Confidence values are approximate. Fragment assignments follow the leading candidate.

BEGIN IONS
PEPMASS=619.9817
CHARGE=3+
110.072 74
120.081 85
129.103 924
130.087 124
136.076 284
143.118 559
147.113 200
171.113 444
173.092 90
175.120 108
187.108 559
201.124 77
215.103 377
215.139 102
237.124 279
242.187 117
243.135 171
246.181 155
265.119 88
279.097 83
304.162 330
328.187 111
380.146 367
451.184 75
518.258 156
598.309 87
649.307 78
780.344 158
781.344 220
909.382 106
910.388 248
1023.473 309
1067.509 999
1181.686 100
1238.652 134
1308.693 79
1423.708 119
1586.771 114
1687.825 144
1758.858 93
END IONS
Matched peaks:
| m/z | ion |
|---|---|
| 147.113 | y1 +K |
| 246.181 | y2 +V |
| 1067.509 | y9 |
| 598.309 | y10(2+) +K |
| 1308.693 | y11 +L |
| 1423.708 | y12 +D |
| 1586.771 | y13 +Y |
| 1687.825 | y14 +T |
| 1758.858 | y15 +A |
| 171.113 | b2 +VA |
| 129.103 | y1-H2O |
| 130.087 | y1-NH3 |
| 143.118 | a2 |
| 380.146 | internal TYD |
| 451.184 | internal ATYD |
| 136.076 | imm. Y |
Assignment: VATYDLKPE(+14.02)MSAYEVK
Estimated confidence: toss-up, 45%
Next best: VATYDLKPEMSAYE(+14.02)VK - toss-up, 40%
Observed mass: 1856.923 Da

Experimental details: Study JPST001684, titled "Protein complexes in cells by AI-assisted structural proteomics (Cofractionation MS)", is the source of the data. Taxon: Bacillus subtilis subsp. subtilis str. 168. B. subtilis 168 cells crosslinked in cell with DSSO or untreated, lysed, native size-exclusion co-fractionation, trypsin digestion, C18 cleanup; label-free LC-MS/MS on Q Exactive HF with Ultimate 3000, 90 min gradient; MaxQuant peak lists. Recorded for this sample: strain: 168. The proteins had been digested by trypsin.